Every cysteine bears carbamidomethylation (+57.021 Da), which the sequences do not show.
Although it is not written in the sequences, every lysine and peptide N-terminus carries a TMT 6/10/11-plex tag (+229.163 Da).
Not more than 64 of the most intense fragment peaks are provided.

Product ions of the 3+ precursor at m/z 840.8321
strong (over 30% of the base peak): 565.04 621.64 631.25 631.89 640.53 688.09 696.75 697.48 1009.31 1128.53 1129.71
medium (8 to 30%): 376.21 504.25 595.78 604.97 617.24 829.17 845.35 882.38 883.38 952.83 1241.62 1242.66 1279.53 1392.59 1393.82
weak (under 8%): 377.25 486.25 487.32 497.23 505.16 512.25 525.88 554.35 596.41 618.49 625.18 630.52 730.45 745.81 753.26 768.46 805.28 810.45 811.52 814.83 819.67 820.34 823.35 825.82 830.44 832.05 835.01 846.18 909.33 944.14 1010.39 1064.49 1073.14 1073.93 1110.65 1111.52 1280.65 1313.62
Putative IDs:
1. APVSLANPAGTALPSVDLLQK (confident)
Calculated monoisotopic mass: 2519.4729 Da; Intensity explained: 58%; Bond coverage: 12 of 20; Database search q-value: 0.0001; Measured neutral mass: 2519.474 Da
What each peak is: 376.21: y1; 377.25: y1 iso1; 486.25: y2-H2O; 497.23: b3; 504.25: y2; 505.16: y2 iso1; 554.35: b10^2+; 565.04: y8^2+; 595.78: b11-H2O^2+; 604.97: b11^2+; 617.24: y3; 631.25: b12-H2O^2+; 640.53: b12^2+; 688.09: b13-H2O^2+; 696.75: b13^2+; 730.45: y4; 768.46: b6; 845.35: y5; 846.18: y5 iso1; 882.38: b7; 883.38: b7 iso1; 952.83: b18^2+; 1009.31: b19^2+; 1073.14: b20^2+; 1128.53: y8; 1241.62: y9; 1242.66: y9 iso1; 1279.53: b12; 1280.65: b12 iso1; 1392.59: b13

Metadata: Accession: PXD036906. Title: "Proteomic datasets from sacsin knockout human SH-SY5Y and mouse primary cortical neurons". The sample comes from Mus musculus. The digest was prepared with trypsin. Precursors were fragmented using CID. Low-resolution MS/MS; allow 0.5 m/z on fragment masses.